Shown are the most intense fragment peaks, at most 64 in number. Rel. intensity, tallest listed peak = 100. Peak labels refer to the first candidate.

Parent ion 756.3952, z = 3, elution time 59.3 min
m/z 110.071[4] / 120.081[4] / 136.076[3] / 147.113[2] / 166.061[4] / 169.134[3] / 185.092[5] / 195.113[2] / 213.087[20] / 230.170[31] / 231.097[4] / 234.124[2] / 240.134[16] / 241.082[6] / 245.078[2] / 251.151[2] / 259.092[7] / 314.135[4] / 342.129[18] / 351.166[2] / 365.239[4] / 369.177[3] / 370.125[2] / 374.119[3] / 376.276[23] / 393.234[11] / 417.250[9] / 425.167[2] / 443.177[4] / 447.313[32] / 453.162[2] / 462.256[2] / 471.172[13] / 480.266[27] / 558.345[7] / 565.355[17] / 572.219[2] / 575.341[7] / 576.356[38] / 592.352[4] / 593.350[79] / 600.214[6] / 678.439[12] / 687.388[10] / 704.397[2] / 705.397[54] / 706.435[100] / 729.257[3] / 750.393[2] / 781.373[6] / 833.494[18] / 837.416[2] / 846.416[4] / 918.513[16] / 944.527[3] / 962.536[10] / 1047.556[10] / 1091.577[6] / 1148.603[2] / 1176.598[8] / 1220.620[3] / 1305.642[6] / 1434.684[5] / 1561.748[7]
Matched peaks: {"y1": 376.276, "y5": 833.494, "y5++": 417.250, "y6": 944.527, "b1": 393.234, "b4": 750.393, "b10": 1434.684, "b9-H2O": 1305.642, "a1": 365.239, "a2": 480.266, "a3": 593.350, "imm(Y)": 136.076, "whole tag": 230.170}
ID: [TMT6plex]-YDLEARQAM[Oxidation]Q[Ammonia-loss]EQLSK[TMT6plex]
Reliability: 20%
Competing matches: [TMT6plex]-YDLEARQ[Ammonia-loss]AM[Oxidation]QEQLSK[TMT6plex], probability 5%
The peaks do not settle the modification site.

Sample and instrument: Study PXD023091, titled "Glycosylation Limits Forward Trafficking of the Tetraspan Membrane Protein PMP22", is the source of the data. Organism: Homo sapiens. HEK293 cells transfected with myc-PMP22 variants; anti-myc co-IP from CHAPS lysates, chloroform/methanol precipitation, trypsin digestion, TMT 6-plex labelling; MudPIT LC-MS/MS on Q Exactive HF or Exploris 480, DDA HCD. Conditions of this sample: strain: HEK293; material: cell lysate; treatment: anti-myc co-immunoprecipitation (PMP22 bait); extract: anti-myc immunoprecipitate; method: TMT 6-plex, MudPIT LC-MS/MS. Enzymatic digestion was performed using trypsin. The data were collected using HCD fragmentation.